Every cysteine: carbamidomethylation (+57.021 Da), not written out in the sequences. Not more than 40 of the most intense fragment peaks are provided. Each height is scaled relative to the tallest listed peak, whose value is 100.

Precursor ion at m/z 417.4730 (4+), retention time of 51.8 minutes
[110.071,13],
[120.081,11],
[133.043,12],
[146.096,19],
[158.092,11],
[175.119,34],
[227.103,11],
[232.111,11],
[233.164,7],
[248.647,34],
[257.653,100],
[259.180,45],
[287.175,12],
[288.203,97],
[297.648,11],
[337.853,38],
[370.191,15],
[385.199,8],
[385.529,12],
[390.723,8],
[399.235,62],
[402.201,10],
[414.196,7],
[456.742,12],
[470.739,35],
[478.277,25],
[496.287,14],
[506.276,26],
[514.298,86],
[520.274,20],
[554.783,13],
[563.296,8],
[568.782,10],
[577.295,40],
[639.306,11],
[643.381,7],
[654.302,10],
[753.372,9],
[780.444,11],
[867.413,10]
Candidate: [+26.0157]-LFDKIHCVNPEIR
Confidence: high, 85%
Share of listed intensity explained: 74%
Protein match: Chromosome condensation protein dpy-27 (dpy-27, P48996)
Organism: Caenorhabditis elegans
Observed mass: 1665.863 Da
Order taken from the database: L1-F2, K4-I5, P10-E11
Ions assigned:
mz,ion
257.65,y4 2+
288.20,y2
514.30,y4
399.24,y3-H2O
259.18,a2
577.30,b9 2+
470.74,b7 2+
175.12,y1
248.65,y4-H2O 2+
520.27,b8 2+
496.29,y4-H2O
110.07,H immonium
287.18,b2
133.04,C(cam) immonium
227.10,internal PE
780.44,b6
158.09,y1-NH3
120.08,F immonium
568.78,b9-NH3 2+
402.20,b3
390.72,b6 2+
385.20,b9 3+
643.38,b5

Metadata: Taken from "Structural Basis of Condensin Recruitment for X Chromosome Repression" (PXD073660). Sample organism: Caenorhabditis elegans. Recorded for this sample: treatment: BS3 cross-linking; dose: 0.5 mM BS3; extract: in-gel trypsin digest of cross-linked bands. Protease used: trypsin. The experiment used Orbitrap Ascend as its mass spectrometer.